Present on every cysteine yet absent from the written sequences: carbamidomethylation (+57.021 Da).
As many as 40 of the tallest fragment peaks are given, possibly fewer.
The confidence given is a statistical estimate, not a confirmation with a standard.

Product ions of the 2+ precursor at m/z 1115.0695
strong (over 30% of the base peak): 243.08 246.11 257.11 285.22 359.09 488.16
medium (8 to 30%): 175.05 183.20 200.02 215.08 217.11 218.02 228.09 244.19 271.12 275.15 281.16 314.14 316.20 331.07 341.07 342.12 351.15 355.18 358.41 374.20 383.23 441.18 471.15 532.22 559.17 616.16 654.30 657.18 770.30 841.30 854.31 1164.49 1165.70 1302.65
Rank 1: [+43.0058]-AMIEAGAAAVHFEDQLASVKK, 0.40
Peak identities: [(228.09, "b2-H2O"), (246.11, "b2"), (257.11, "y2-H2O"), (275.15, "y2"), (331.07, "a3"), (341.07, "b3-H2O"), (342.12, "b3-NH3"), (359.09, "b3"), (374.20, "y3"), (471.15, "b4-NH3"), (488.16, "b4"), (532.22, "y5"), (559.17, "b5"), (616.16, "b6"), (1164.49, "y10")]

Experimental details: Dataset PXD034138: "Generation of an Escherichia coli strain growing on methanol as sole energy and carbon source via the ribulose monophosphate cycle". Organism: Escherichia coli. Sample details: material: cells. The peptides come from proteins digested with trypsin. The mass spectrometer used for acquisition was Orbitrap Fusion Lumos. MS2 resolution: low (0.5 m/z tolerance).